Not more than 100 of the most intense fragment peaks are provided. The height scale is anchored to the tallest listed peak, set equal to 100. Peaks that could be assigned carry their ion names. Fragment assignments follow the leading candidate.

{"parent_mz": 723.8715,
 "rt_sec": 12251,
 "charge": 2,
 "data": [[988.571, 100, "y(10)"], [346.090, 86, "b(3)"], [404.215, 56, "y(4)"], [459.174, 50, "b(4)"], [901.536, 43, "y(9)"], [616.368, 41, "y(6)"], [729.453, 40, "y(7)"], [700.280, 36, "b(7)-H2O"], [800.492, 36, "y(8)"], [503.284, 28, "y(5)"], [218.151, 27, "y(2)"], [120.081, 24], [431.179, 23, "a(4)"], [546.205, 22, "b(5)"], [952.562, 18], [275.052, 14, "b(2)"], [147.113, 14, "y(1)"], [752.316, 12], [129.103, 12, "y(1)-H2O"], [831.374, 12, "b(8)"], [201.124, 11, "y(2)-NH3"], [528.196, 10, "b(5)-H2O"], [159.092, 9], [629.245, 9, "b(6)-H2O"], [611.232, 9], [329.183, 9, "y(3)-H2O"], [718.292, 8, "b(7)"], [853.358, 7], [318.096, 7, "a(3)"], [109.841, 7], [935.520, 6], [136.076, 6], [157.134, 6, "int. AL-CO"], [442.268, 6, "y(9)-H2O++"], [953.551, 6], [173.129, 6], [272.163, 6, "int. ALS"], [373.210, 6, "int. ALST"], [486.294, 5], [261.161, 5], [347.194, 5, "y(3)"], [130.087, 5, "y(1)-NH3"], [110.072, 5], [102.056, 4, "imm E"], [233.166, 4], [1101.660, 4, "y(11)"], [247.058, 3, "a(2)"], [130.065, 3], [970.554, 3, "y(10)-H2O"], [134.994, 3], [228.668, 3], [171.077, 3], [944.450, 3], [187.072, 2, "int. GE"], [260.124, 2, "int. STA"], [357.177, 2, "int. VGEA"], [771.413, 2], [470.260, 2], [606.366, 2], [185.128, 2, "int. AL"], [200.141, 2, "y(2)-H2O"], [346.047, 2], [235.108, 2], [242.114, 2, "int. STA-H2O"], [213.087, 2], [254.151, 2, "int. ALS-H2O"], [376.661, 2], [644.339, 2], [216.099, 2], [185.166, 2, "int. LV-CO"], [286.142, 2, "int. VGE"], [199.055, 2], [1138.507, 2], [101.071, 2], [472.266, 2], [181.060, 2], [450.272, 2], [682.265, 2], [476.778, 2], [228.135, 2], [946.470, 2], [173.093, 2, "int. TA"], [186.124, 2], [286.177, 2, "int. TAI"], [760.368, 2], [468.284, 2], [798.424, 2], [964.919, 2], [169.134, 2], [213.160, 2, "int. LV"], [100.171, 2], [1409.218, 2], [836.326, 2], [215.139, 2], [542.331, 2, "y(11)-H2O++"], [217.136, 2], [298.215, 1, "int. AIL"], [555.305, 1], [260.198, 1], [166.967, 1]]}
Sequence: C(+39.99)MALSTAILVGEAK, moderate

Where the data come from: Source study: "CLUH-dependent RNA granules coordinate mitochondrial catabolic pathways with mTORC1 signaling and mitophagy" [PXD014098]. The sample under study is from Mus musculus. Recorded for this sample: material: primary hepatocytes; genotype: liver-specific Cluh knockout. Enzymatic digestion was performed using trypsin. Spectra were acquired by HCD fragmentation; the instrument was Q Exactive.